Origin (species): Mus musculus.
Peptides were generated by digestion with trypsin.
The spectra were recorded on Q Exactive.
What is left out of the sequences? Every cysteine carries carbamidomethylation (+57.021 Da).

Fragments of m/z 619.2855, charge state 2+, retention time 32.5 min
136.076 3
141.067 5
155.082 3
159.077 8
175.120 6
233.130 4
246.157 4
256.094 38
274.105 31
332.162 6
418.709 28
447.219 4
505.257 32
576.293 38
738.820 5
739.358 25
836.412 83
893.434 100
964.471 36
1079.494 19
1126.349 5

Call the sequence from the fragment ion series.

Precursor: m/z 619.2855; charge: 2+; neutral mass: 1236.556 Da.

y series | from C-terminus | start H2O + H+ (19.018):
y1 175.120: +156.102 = R
y2 246.157: +71.037 = A
y4 505.257: +259.100 = a gap that fits C(+57.02) + V, or M + Q (order open)
y5 576.293: +71.036 = A
y6 739.358: +163.065 = Y
y7 836.412: +97.054 = P
y8 893.434: +57.022 = G
y9 964.471: +71.037 = A
y10 1079.494: +115.023 = D
How far from the last y ion to MH+? 158.07 = a gap that fits A + S, or G + T (order open)

The b series goes from the N-terminus, and its starting value is a proton (1.007):
b2 159.077: +158.070 = a gap that fits A + S, or G + T (order open)
b3 274.105: +115.028 = D

That gives (158.070 Da)DAGPYA(259.100 Da)AR; these steps do not settle the rest.

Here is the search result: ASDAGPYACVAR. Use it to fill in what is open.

158.070 = AS (calculated 158.069)
259.100 = C(+57.02)V (calculated 259.099)
The peptide's calculated mass is 1236.556 Da.

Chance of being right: 99%
Marked peaks: imm. Y (136.076) | b2-H2O (141.067) | internal-GP (155.082) | b2 (159.077) | y1 (175.120) | y2 (246.157) | b3-H2O (256.094) | b3 (274.105) | internal-PYA (332.162) | y7++ (418.709) | y8++ (447.219) | y4 (505.257) | y5 (576.293) | y6 (739.358) | y7 (836.412) | y8 (893.434) | y9 (964.471) | y10 (1079.494)